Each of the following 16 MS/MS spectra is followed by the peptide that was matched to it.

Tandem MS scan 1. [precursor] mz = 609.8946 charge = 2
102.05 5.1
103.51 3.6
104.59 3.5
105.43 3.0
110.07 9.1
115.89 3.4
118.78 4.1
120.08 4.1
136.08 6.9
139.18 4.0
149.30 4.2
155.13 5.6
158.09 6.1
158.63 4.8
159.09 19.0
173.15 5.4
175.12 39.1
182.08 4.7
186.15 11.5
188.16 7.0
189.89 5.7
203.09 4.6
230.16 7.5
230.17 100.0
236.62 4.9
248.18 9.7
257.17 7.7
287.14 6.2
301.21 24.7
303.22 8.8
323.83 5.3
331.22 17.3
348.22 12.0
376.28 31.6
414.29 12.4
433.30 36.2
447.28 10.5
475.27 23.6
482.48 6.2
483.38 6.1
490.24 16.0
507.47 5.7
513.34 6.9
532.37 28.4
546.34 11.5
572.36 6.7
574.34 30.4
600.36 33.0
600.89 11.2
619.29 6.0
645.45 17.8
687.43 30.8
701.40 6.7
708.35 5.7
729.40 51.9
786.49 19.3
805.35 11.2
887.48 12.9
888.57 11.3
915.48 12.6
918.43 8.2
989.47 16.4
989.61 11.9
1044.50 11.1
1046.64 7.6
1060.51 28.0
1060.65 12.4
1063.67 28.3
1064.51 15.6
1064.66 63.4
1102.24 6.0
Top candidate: [+229.1629]-TGSVLVGK[+229.1629]
Confidence in the match: high, 99%
Alternatives: n/a
Molecular formula: C49[13C]8H101N11[15N]2O15
Precursor error: -0.2 ppm
Share of listed intensity explained: 37%
Bond coverage: 6 of 7
Protein: 26S proteasome non-ATPase regulatory subunit 1 (PSMD1, A0A8C0P413)
Protein positions: 303-310
Annotated peaks: 230.17 (cleaved tag), 303.22 (a1), 331.22 (b1), 376.28 (y1), 433.30 (y2), 447.28 (a3), 475.27 (b3), 532.37 (y3), 546.34 (a4), 574.34 (b4), 600.89 (precursor-H2O++), 645.45 (y4), 687.43 (b5), 786.49 (b6), 888.57 (y7)

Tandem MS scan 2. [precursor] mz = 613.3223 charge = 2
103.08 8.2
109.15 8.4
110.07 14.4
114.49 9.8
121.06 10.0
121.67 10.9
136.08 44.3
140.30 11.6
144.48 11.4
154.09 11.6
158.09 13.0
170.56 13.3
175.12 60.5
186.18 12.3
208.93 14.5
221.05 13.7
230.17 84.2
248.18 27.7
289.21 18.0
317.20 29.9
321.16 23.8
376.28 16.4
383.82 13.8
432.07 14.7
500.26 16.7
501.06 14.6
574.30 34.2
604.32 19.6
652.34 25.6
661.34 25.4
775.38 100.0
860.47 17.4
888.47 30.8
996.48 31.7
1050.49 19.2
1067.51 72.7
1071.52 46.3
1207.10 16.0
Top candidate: [+229.1629]-SAGESNIYR
Confidence in the match: high, 99%
Alternatives: n/a
Molecular formula: C49[13C]4H85N14[15N]O18
Precursor error: -0.1 ppm
Share of listed intensity explained: 55%
Bond coverage: 6 of 8
Protein: Actin binding LIM protein family member 3 (ABLIM3, A0A8C0LV23)
Protein positions: 401-409
Annotated peaks: 136.08 (Y immonium), 158.09 (y1-NH3), 175.12 (y1), 230.17 (cleaved tag), 289.21 (a1), 317.20 (b1), 321.16 (y2-NH3), 574.30 (b4), 604.32 (precursor-H2O++), 652.34 (y5), 661.34 (b5), 775.38 (b6), 860.47 (a7), 888.47 (b7)

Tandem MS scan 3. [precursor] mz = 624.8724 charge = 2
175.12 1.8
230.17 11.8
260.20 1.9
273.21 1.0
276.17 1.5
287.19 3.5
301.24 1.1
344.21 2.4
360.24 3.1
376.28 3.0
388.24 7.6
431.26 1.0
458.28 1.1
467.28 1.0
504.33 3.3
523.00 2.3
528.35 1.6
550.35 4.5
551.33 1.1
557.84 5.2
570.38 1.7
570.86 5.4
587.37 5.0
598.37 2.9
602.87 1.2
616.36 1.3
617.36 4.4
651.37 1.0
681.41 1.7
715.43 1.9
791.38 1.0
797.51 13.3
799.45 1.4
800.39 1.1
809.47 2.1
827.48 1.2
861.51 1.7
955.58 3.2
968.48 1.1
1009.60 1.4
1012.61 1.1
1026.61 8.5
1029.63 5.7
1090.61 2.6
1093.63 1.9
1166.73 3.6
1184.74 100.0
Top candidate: [+229.1629]-GTPLM[+15.9949]QK[+229.1629]
Confidence in the match: fairly high, 90%
Alternatives: n/a
Molecular formula: C49[13C]8H99N11[15N]2O15S
Precursor error: -0.9 ppm
Share of listed intensity explained: 27%
Bond coverage: 5 of 6
Protein: Catenin delta 1 (CTNND1, A0A8C0MG46)
Protein positions: 931-937
Annotated peaks: 230.17 (cleaved tag), 287.19 (b1), 360.24 (a2), 376.28 (y1), 388.24 (b2), 431.26 (y5++), 467.28 (b3-H2O), 504.33 (y2), 570.38 (a4), 587.37 (y3-CH4SO), 598.37 (b4), 616.36 (precursor-NH3++), 651.37 (y3), 681.41 (b5-CH4SO), 797.51 (y5-CH4SO), 809.47 (b6-CH4SO), 861.51 (y5)

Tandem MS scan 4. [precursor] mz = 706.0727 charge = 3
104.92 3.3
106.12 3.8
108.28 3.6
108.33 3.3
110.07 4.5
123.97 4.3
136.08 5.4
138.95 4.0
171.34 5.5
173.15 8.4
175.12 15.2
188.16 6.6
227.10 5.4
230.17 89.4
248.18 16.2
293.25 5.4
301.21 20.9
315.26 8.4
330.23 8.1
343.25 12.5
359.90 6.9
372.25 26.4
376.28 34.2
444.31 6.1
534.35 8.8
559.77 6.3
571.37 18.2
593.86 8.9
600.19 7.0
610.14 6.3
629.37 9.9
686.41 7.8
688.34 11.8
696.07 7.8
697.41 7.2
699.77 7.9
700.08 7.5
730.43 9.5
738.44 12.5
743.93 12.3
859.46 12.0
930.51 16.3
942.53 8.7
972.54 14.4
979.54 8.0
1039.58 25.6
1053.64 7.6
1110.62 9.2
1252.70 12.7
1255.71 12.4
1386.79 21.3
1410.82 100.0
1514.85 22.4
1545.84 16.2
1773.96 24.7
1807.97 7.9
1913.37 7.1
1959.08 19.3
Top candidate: [+229.1629]-ILDK[+229.1629]EEAEQLQSVR
Confidence in the match: high, 99%
Alternatives: n/a
Molecular formula: C86[13C]8H160N22[15N]2O30
Precursor error: +1.0 ppm
Share of listed intensity explained: 36%
Bond coverage: 7 of 13
Protein: Ras association domain-containing protein 3 (RASSF3, A0A8P0TLL5)
Protein positions: 261-274
Annotated peaks: 175.12 (y1), 230.17 (cleaved tag), 315.26 (a1), 343.25 (b1), 571.37 (b3), 593.86 (b6++), 629.37 (b7++), 700.08 (precursor-H2O+++), 730.43 (y6), 859.46 (y7), 930.51 (y8), 1386.79 (b8), 1514.85 (b9), 1545.84 (y11), 1773.96 (y13)

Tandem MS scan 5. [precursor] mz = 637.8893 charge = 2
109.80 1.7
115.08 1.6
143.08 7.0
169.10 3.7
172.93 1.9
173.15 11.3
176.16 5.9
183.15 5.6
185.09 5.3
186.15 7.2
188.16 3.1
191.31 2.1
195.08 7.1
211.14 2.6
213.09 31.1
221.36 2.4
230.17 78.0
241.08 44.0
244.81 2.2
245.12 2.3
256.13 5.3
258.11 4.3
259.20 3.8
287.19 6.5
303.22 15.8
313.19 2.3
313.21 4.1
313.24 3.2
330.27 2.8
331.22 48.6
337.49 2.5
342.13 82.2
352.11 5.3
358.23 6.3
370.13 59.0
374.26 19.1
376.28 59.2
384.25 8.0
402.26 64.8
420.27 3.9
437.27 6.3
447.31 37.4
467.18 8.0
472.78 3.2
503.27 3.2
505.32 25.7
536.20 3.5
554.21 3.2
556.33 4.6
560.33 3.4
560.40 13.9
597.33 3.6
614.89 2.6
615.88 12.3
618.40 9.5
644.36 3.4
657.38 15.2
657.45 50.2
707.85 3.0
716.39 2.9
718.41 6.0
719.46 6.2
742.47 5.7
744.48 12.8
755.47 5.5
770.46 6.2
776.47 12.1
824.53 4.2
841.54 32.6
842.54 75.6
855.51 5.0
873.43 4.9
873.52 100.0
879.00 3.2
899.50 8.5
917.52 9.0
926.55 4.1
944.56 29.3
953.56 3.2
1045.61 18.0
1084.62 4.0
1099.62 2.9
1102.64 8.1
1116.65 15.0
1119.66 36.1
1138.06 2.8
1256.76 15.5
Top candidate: [+229.1629]-TAPGTIEK[+229.1629]
Confidence in the match: high, 99%
Alternatives: n/a
Molecular formula: C51[13C]8H101N11[15N]2O17
Precursor error: -0.5 ppm
Share of listed intensity explained: 42%
Bond coverage: 7 of 7
Annotated peaks: 230.17 (cleaved tag), 256.13 (internal-PGT), 303.22 (a1), 331.22 (b1), 374.26 (a2), 376.28 (y1), 384.25 (b2-H2O), 402.26 (b2), 437.27 (y6++), 472.78 (y7++), 505.32 (y2), 556.33 (b4), 618.40 (y3), 657.38 (b5), 719.46 (y4), 742.47 (a6), 770.46 (b6), 776.47 (y5), 855.51 (y6-H2O), 873.52 (y6), 899.50 (b7), 926.55 (y7-H2O), 944.56 (y7)

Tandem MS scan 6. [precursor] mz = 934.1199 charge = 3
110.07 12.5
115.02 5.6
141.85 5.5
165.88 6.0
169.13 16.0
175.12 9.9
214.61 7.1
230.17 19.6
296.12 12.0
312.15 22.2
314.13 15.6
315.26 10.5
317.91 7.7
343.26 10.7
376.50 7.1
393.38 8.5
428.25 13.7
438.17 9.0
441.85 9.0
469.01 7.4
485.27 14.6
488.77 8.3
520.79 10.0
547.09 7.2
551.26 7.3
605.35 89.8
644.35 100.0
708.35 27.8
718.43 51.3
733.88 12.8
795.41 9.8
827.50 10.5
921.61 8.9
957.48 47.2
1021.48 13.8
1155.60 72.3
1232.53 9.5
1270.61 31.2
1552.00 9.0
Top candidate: [+229.1629]-LFDLHGGADPVDPTDPTDPM[+15.9949]AAFR
Confidence in the match: fairly high, 90%
Alternatives: n/a
Molecular formula: C121[13C]4H187N30[15N]O40S
Precursor error: +0.1 ppm
Share of listed intensity explained: 79%
Bond coverage: 11 of 23
Annotated peaks: 110.07 (H immonium), 175.12 (y1), 230.17 (cleaved tag), 296.12 (internal-DPT-H2O), 312.15 (internal-DPV), 314.13 (internal-DPT), 315.26 (a1), 343.26 (b1), 428.25 (b5++), 485.27 (b7++), 520.79 (b8++), 605.35 (b3), 644.35 (y6-CH4SO), 708.35 (y6), 718.43 (b4), 733.88 (b12++), 957.48 (y9-CH4SO), 1021.48 (y9), 1155.60 (b9), 1270.61 (y12-CH4SO)

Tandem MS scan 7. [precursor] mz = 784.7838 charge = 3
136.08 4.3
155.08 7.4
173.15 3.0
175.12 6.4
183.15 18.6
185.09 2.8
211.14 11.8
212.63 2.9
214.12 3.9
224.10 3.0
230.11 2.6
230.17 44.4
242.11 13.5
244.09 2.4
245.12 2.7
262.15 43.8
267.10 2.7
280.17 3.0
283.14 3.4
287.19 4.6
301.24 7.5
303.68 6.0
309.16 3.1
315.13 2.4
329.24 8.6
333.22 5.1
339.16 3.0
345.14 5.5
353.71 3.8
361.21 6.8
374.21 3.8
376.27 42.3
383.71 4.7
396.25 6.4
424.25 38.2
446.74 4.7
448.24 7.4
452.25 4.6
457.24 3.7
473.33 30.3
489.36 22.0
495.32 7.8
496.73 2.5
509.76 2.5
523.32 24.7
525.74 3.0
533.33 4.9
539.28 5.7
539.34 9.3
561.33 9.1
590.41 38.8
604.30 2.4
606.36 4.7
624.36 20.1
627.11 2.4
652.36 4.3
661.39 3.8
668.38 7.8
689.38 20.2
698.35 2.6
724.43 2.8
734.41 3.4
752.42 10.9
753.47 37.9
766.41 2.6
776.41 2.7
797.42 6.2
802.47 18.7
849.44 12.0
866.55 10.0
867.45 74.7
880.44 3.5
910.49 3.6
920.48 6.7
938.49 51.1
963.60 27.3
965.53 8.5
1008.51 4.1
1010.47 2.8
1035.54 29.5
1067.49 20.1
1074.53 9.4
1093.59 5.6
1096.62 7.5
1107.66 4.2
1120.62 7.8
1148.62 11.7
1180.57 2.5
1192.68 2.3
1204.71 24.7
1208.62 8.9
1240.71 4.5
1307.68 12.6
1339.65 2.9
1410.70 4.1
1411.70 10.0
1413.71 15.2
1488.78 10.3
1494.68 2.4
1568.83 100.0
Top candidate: [+229.1629]-GHVTQDAPIPGSPLYTIK[+229.1629]
Confidence in the match: high, 99%
Alternatives: n/a
Molecular formula: C102[13C]8H176N24[15N]2O30
Precursor error: +1.7 ppm
Share of listed intensity explained: 59%
Bond coverage: 16 of 17
Protein: 116 kDa U5 small nuclear ribonucleoprotein component (EFTUD2, A0A8C0SJI6)
Protein positions: 855-872
Annotated peaks: 136.08 (Y immonium), 155.08 (internal-PG), 183.15 (internal-PI-CO), 185.09 (internal-SP), 211.14 (internal-PI), 212.63 (b2++), 224.10 (internal-PGS-H2O), 230.11 (internal-TQ), 230.17 (cleaved tag), 242.11 (internal-PGS), 244.09 (internal-QD), 287.19 (b1), 303.68 (b4-H2O++), 315.13 (internal-QDA), 339.16 (internal-PGSP), 345.14 (internal-TQD), 374.21 (internal-PLY), 376.27 (y1), 396.25 (a2), 424.25 (b2), 452.25 (internal-PIPGS), 489.36 (y2), 495.32 (a3), 509.76 (b8-NH3++), 523.32 (b3), 590.41 (y3), 606.36 (b4-H2O), 624.36 (b4), 689.38 (y17+++), 724.43 (a5), 734.41 (b5-H2O), 752.42 (b5), 753.47 (y4), 849.44 (b6-H2O), 866.55 (y5), 867.45 (b6), 910.49 (a7), 920.48 (b7-H2O), 938.49 (b7), 963.60 (y6), 1035.54 (b8), 1107.66 (y8), 1120.62 (a9), 1148.62 (b9), 1204.71 (y9)

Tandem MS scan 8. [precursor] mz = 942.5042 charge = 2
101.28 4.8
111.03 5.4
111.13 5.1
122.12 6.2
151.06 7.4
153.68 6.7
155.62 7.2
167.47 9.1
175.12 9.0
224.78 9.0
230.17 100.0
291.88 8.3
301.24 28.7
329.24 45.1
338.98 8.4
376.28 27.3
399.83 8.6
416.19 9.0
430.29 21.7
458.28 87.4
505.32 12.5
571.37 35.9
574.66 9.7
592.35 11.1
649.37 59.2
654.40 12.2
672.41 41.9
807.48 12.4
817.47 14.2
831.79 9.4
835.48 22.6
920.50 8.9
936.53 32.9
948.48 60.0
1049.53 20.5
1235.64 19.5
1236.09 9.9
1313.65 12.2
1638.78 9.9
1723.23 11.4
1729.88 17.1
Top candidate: [+229.1629]-VEITYTPSDGSEK[+229.1629]
Confidence in the match: high, 99%
Alternatives: n/a
Molecular formula: C77[13C]8H136N16[15N]2O29
Precursor error: +0.5 ppm
Share of listed intensity explained: 79%
Bond coverage: 10 of 12
Annotated peaks: 230.17 (cleaved tag), 301.24 (a1), 329.24 (b1), 376.28 (y1), 430.29 (a2), 458.28 (b2), 505.32 (y2), 571.37 (b3), 592.35 (y3), 649.37 (y4), 654.40 (b4-H2O), 672.41 (b4), 807.48 (a5), 817.47 (b5-H2O), 835.48 (b5), 936.53 (b6), 948.48 (y7), 1049.53 (y8), 1235.64 (b9), 1313.65 (y10)

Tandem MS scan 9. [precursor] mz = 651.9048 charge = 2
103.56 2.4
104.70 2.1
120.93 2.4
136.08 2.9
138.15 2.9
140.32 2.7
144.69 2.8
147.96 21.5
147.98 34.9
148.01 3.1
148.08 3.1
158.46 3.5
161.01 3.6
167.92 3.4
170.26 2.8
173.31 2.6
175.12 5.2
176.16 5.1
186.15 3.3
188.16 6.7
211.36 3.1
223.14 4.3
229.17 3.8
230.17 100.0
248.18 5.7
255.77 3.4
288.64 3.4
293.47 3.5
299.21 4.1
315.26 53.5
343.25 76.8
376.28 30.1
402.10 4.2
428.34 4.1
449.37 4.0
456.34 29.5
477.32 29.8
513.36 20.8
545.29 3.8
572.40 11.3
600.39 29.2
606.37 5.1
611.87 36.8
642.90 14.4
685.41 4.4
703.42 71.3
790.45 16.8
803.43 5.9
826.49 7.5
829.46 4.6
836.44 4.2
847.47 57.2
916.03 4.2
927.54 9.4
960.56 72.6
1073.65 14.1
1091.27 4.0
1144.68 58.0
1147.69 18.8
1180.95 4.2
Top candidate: [+229.1629]-IIGSPETK[+229.1629]
Confidence in the match: high, 99%
Alternatives: n/a
Molecular formula: C53[13C]8H105N11[15N]2O17
Precursor error: -0.8 ppm
Share of listed intensity explained: 68%
Bond coverage: 7 of 7
Protein: LIM domain 7 (LMO7, A0A8C0QLF0)
Protein positions: 1259-1266
Annotated peaks: 230.17 (cleaved tag), 315.26 (a1), 343.25 (b1), 376.28 (y1), 428.34 (a2), 456.34 (b2), 477.32 (y2), 513.36 (b3), 572.40 (a4), 600.39 (b4), 606.37 (y3), 642.90 (precursor-H2O++), 685.41 (y4-H2O), 703.42 (y4), 790.45 (y5), 826.49 (b6), 829.46 (y6-H2O), 847.47 (y6), 927.54 (b7), 960.56 (y7)

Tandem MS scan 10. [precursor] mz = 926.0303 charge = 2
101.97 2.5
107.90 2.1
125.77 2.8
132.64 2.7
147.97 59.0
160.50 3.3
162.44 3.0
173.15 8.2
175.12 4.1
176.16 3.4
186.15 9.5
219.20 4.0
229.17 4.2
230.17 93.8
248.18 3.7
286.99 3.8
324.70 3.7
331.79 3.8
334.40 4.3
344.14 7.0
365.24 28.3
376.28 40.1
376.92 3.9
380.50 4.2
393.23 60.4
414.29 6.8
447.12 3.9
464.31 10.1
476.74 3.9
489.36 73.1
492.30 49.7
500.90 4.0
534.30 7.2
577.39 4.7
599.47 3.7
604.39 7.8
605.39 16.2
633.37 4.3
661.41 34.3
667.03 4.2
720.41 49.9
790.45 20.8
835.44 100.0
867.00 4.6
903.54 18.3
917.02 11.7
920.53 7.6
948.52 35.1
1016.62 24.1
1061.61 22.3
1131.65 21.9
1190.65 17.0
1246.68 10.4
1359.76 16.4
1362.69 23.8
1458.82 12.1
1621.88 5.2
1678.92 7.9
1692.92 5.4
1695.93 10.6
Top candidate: [+229.1629]-YVLDDLIEGDLK[+229.1629]
Confidence in the match: high, 99%
Alternatives: n/a
Molecular formula: C79[13C]8H141N15[15N]2O26
Precursor error: +1.0 ppm
Share of listed intensity explained: 80%
Bond coverage: 11 of 11
Annotated peaks: 230.17 (cleaved tag), 344.14 (internal-LDD), 365.24 (a1), 376.28 (y1), 393.23 (b1), 464.31 (a2), 489.36 (y2), 492.30 (b2), 577.39 (a3), 604.39 (y3), 605.39 (b3), 661.41 (y4), 720.41 (b4), 790.45 (y5), 835.44 (b5), 903.54 (y6), 917.02 (precursor-H2O++), 920.53 (a6), 948.52 (b6), 1016.62 (y7), 1061.61 (b7), 1131.65 (y8), 1190.65 (b8), 1246.68 (y9), 1359.76 (y10), 1362.69 (b10), 1458.82 (y11)

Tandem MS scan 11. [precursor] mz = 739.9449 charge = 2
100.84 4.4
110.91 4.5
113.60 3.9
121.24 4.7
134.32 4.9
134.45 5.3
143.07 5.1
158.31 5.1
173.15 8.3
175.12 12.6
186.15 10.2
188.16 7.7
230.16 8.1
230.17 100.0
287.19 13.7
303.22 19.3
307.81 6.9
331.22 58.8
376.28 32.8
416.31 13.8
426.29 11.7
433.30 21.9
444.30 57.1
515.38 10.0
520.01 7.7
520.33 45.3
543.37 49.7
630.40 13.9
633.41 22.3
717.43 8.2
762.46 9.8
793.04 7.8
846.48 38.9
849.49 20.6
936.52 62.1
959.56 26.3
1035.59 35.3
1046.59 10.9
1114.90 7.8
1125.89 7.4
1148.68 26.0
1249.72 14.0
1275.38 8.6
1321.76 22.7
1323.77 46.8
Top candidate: [+229.1629]-TIVSSEISGK[+229.1629]
Confidence in the match: high, 99%
Alternatives: n/a
Molecular formula: C59[13C]8H117N13[15N]2O21
Precursor error: -0.3 ppm
Share of listed intensity explained: 75%
Bond coverage: 9 of 9
Protein: Phosphatidylinositol 4,5-bisphosphate 3-kinase catalytic subunit beta isoform (PIK3CB, A0A8C0N9K7)
Protein positions: 367-376
Annotated peaks: 230.17 (cleaved tag), 303.22 (a1), 331.22 (b1), 376.28 (y1), 416.31 (a2), 426.29 (b2-H2O), 433.30 (y2), 444.30 (b2), 515.38 (a3), 520.33 (y3), 543.37 (b3), 630.40 (b4), 633.41 (y4), 717.43 (b5), 762.46 (y5), 846.48 (b6), 849.49 (y6), 936.52 (y7), 959.56 (b7), 1035.59 (y8), 1046.59 (b8), 1148.68 (y9)

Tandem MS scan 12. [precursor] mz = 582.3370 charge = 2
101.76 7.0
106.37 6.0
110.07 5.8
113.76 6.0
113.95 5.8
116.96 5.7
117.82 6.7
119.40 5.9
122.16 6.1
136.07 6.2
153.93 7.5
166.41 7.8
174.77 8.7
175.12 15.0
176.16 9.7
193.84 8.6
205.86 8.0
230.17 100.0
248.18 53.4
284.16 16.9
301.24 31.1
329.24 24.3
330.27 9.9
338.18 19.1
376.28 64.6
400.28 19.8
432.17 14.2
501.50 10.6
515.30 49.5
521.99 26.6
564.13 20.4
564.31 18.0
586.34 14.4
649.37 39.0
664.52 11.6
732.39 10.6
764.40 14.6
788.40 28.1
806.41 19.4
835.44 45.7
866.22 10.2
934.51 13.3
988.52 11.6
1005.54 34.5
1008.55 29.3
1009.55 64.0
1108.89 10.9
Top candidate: [+229.1629]-VADASDK[+229.1629]
Confidence in the match: fairly high, 95%
Alternatives: n/a
Molecular formula: C44[13C]8H88N10[15N]2O17
Precursor error: -0.4 ppm
Share of listed intensity explained: 45%
Bond coverage: 5 of 6
Annotated peaks: 230.17 (cleaved tag), 301.24 (a1), 329.24 (b1), 376.28 (y1), 400.28 (b2), 515.30 (b3), 586.34 (b4), 649.37 (y4), 764.40 (y5), 788.40 (b6), 835.44 (y6)

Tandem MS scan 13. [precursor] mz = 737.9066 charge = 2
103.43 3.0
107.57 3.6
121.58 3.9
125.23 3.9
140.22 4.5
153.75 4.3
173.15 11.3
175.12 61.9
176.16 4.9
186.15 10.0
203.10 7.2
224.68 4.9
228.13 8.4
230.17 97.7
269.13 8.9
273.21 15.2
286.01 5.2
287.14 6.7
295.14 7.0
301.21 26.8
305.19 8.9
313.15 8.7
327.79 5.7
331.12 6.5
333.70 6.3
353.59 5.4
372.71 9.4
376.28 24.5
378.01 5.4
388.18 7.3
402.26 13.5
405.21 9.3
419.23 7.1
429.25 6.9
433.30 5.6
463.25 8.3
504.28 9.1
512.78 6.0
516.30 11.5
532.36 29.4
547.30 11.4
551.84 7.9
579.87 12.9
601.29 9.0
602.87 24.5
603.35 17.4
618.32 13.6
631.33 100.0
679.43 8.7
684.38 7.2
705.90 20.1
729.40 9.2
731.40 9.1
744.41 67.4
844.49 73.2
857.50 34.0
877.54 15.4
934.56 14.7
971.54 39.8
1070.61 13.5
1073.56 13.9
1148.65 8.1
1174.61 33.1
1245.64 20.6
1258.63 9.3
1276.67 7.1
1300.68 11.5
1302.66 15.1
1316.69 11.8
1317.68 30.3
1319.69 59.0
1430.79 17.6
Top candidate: [+229.1629]-ATNDLINVTER
Confidence in the match: high, 99%
Alternatives: n/a
Molecular formula: C59[13C]4H108N17[15N]O22
Precursor error: -0.2 ppm
Share of listed intensity explained: 56%
Bond coverage: 9 of 10
Protein: Lariat debranching enzyme (DBR1, A0A8C0N0N9)
Protein positions: 291-301
Annotated peaks: 175.12 (y1), 228.13 (internal-IN), 230.17 (cleaved tag), 273.21 (a1), 287.14 (y2-NH3), 301.21 (b1), 331.12 (internal-TND), 388.18 (y3-NH3), 402.26 (b2), 405.21 (y3), 504.28 (y4), 516.30 (b3), 601.29 (y5-NH3), 618.32 (y5), 631.33 (b4), 729.40 (precursor-NH3++), 731.40 (y6), 744.41 (b5), 844.49 (y7), 857.50 (b6), 971.54 (b7), 1070.61 (b8), 1073.56 (y9), 1174.61 (y10)

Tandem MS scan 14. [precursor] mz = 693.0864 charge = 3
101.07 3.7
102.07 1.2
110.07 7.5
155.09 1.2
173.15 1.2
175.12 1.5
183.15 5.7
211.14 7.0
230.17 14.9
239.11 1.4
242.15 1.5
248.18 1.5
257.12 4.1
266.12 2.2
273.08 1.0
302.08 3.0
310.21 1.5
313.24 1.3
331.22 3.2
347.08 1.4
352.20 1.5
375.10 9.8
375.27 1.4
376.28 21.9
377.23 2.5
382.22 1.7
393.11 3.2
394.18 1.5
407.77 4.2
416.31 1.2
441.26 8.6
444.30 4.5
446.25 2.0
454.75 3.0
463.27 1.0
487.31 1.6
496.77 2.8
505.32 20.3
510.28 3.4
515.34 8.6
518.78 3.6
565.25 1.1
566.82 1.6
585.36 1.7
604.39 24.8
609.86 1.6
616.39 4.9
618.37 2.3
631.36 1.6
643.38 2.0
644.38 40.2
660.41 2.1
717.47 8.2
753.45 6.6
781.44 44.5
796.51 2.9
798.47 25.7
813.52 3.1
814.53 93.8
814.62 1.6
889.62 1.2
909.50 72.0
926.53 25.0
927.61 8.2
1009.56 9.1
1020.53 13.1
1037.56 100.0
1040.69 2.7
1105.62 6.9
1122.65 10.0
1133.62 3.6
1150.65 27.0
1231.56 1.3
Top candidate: [+229.1629]-TLAEHQQLIPLVEK[+229.1629]
Confidence in the match: high, 99%
Alternatives: n/a
Molecular formula: C89[13C]8H163N21[15N]2O26
Precursor error: +1.2 ppm
Share of listed intensity explained: 82%
Bond coverage: 13 of 13
Annotated peaks: 101.07 (Q immonium), 110.07 (H immonium), 183.15 (internal-IP-CO), 211.14 (internal-IP), 230.17 (cleaved tag), 242.15 (internal-QL), 257.12 (internal-QQ), 266.12 (internal-HQ), 310.21 (internal-PLV), 331.22 (b1), 376.28 (y1), 382.22 (b5-H2O++), 394.18 (internal-HQQ), 407.77 (y5++), 416.31 (a2), 444.30 (b2), 446.25 (b6-H2O++), 487.31 (y2-H2O), 505.32 (y2), 510.28 (b7-H2O++), 515.34 (b3), 566.82 (b8-H2O++), 604.39 (y3), 616.39 (a4), 644.38 (b4), 717.47 (y4), 753.45 (a5), 781.44 (b5), 796.51 (y5-H2O), 814.53 (y5), 909.50 (b6), 927.61 (y6), 1009.56 (a7), 1020.53 (b7-NH3), 1037.56 (b7), 1040.69 (y7), 1122.65 (a8), 1133.62 (b8-NH3), 1150.65 (b8)

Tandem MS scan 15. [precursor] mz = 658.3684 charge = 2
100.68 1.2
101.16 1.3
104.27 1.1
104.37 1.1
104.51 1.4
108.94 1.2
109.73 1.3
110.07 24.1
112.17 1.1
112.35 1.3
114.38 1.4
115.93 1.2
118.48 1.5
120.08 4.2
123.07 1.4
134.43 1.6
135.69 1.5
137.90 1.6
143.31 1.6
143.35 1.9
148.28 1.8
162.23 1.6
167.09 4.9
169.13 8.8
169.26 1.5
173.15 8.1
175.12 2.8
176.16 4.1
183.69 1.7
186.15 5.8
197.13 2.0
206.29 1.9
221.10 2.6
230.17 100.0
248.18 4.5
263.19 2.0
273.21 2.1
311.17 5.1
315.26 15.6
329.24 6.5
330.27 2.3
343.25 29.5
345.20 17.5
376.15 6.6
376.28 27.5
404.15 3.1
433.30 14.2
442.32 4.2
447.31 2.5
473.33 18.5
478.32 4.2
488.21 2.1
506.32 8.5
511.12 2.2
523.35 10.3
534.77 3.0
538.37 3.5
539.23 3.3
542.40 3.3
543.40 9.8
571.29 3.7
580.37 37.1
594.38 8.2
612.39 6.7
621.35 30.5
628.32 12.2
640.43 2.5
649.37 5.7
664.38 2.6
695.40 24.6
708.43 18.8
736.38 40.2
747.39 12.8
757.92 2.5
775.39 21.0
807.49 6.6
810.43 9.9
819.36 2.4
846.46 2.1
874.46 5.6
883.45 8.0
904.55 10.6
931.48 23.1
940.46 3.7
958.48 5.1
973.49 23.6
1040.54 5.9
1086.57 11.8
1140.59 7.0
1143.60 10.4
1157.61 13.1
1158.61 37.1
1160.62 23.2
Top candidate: [+229.1629]-LYDDFGK[+229.1629]
Confidence in the match: high, 99%
Alternatives: n/a
Molecular formula: C56[13C]8H96N10[15N]2O17
Precursor error: -0.2 ppm
Share of listed intensity explained: 46%
Bond coverage: 6 of 6
Annotated peaks: 120.08 (F immonium), 230.17 (cleaved tag), 315.26 (a1), 343.25 (b1), 376.28 (y1), 433.30 (y2), 478.32 (a2), 506.32 (b2), 580.37 (y3), 621.35 (b3), 649.37 (precursor-H2O++), 695.40 (y4), 736.38 (b4), 810.43 (y5), 883.45 (b5), 940.46 (b6), 973.49 (y6)

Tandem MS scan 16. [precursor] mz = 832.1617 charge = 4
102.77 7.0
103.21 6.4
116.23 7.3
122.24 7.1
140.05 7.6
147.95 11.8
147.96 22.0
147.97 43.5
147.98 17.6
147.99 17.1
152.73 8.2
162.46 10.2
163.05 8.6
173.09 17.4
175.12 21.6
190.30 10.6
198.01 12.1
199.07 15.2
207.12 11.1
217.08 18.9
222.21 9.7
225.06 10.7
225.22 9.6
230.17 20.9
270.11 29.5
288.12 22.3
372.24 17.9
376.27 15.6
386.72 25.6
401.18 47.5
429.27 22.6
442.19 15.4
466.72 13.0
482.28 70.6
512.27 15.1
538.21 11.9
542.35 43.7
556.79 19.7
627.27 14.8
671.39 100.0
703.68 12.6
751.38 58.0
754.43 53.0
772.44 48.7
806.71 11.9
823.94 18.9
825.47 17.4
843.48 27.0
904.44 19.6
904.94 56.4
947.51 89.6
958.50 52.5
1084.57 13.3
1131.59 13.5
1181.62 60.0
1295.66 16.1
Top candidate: [+229.1629]-AAGLETADTATSEAPESQANPHPVPGDGLHR
Confidence in the match: high, 99%
Alternatives: n/a
Molecular formula: C137[13C]4H222N41[15N]O51
Precursor error: +0.1 ppm
Share of listed intensity explained: 64%
Bond coverage: 15 of 30
Protein: Target of EGR1 protein 1 (TOE1, A0A8P0PIZ8)
Protein positions: 455-485
Annotated peaks: 173.09 (internal-TA), 175.12 (y1), 199.07 (internal-DT-H2O), 217.08 (internal-DT), 230.17 (cleaved tag), 270.11 (internal-PGD), 288.12 (internal-TAD), 372.24 (b2), 429.27 (b3), 442.19 (internal-PESQ), 482.28 (y4), 542.35 (b4), 627.27 (internal-PESQAN), 671.39 (b5), 751.38 (y7), 754.43 (b6-H2O), 772.44 (b6), 825.47 (b7-H2O), 843.48 (b7), 904.44 (y17++), 947.51 (y9), 958.50 (b8), 1084.57 (y10), 1181.62 (y11), 1295.66 (y12)

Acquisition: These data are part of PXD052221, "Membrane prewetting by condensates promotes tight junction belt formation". The sample originates from Canis lupus familiaris. Proteolysis: trypsin. Recorded on Orbitrap Fusion Lumos.